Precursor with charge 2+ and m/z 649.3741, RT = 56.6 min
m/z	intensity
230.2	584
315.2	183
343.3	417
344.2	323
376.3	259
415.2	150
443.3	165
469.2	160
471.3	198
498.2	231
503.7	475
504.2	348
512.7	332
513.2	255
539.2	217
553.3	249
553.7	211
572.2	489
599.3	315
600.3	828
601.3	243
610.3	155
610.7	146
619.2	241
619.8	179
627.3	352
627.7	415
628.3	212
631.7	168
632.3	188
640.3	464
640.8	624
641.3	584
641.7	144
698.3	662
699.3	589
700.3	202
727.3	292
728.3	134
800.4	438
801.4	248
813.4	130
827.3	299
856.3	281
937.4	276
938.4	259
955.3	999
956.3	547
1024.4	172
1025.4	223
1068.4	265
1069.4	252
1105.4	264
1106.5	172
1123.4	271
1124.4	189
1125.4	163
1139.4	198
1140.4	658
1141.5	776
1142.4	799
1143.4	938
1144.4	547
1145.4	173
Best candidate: [TMT6plex]-LQEVTHSVR, probability 0.99
Calculated mass: 1296.7353 Da
Precursor error: -1.3 ppm
Intensity explained: 42%
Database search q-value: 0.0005
From protein: Integrin beta-7 (ITGB7, P26010)
Neutral mass: 1296.734 Da
Peak annotations: 315.2 a1+, 343.3 b1+, 443.3 a2+, 469.2 b6++ or y8-H2O++, 471.3 b2+, 498.2 y4+, 512.7 b7++, 572.2 a3+, 599.3 y5+, 600.3 b3+, 601.3 b3+ iso1, 640.3 precursor-H2O++, 641.3 precursor-NH3++, 698.3 y6+, 800.4 b5+, 801.4 b5+ iso1, 827.3 y7+, 937.4 b6+ or y8-H2O+, 955.3 y8+, 956.3 y8+ iso1, 1024.4 b7+, 1105.4 b8-H2O+, 1106.5 b8-H2O+ iso1, 1123.4 b8+, 1124.4 b8+ iso1

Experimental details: The study covers Homo sapiens and Bos taurus. Experimental condition: strain: MM.1S; material: cells. Peptides were produced with trypsin as the protease. The instrument was Orbitrap Fusion Lumos, and the fragmentation method was CID. Expect fragment mass errors of up to 0.5 m/z.